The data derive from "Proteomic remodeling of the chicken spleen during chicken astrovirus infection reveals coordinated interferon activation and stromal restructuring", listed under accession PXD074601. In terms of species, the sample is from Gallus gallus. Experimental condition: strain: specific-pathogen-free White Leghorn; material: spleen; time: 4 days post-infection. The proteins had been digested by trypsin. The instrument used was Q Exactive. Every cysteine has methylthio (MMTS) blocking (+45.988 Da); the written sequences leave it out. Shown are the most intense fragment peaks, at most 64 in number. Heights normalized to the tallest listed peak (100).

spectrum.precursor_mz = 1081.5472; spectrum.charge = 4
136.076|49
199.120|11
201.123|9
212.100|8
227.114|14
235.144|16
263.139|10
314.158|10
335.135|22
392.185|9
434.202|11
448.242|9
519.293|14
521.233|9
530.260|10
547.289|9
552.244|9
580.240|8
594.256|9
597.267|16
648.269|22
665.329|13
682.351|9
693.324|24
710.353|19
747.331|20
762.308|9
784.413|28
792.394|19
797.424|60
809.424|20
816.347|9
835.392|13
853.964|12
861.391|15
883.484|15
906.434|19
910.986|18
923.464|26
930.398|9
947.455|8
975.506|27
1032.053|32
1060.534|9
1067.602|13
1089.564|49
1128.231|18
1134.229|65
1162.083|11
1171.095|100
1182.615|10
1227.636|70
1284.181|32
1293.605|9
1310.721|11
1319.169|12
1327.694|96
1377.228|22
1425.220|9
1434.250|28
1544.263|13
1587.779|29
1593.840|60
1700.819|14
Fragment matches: 136.076 immonium Y, 201.123 internal SL, 235.144 a(2)+, 263.139 b(2)+, 335.135 internal YGN, 434.202 b(4)+, 519.293 y(5)+, 580.240 b(5)-NH3+, 597.267 b(5)+, 682.351 a(6)+, 693.324 b(6)-NH3+, 710.353 b(6)+, 784.413 y(7)+, 792.394 b(7)-NH3+, 797.424 y(15)++, 809.424 b(7)+, 853.964 y(16)++, 883.484 y(8)+, 906.434 b(8)-NH3+, 910.986 y(17)++, 923.464 b(8)+, 975.506 y(18)++, 1032.053 y(19)++, 1067.602 y(10)+, 1089.564 y(20)++, 1134.229 y(31)+++, 1162.083 y(21)-H2O++, 1171.095 y(21)++, 1227.636 y(22)++, 1284.181 y(23)++, 1293.605 b(12)+, 1310.721 y(12)+, 1319.169 y(24)-NH3++, 1327.694 y(24)++, 1377.228 y(25)++, 1434.250 y(26)++, 1593.840 y(15)+
Hits:
#1 VYGNYLVNPESGYNVSLLYDLENLPADKDAIVHQAGMLK (confident)
Modified residues: none; Elemental formula: C195H300N48O61S; Theoretical neutral mass: 4322.1569 Da; Precursor error: +0.6 ppm; Intensity explained: 76%; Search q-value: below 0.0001; From protein: Arp2/3 complex 34 kDa subunit (ARPC2, A0A8V0Z9S5); Observed mass: 4322.160 Da